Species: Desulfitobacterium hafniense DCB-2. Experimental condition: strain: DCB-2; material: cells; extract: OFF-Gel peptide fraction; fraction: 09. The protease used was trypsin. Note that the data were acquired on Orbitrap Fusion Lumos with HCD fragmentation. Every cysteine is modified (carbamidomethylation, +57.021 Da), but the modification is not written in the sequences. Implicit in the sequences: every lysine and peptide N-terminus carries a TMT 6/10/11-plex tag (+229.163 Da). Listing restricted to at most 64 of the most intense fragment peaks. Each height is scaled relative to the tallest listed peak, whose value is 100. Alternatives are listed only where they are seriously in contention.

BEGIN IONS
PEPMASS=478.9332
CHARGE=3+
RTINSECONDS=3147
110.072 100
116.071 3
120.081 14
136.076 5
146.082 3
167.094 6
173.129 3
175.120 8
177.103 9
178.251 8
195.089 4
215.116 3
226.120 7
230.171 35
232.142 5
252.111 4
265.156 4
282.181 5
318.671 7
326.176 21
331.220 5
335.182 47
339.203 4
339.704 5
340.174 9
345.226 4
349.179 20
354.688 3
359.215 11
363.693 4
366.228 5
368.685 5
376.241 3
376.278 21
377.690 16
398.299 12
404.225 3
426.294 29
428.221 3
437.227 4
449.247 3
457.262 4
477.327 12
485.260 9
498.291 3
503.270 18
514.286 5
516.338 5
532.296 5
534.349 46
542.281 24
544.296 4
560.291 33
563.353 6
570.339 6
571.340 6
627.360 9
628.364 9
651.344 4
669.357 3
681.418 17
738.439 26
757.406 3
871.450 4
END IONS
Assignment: unassigned
Neutral mass: 1433.778 Da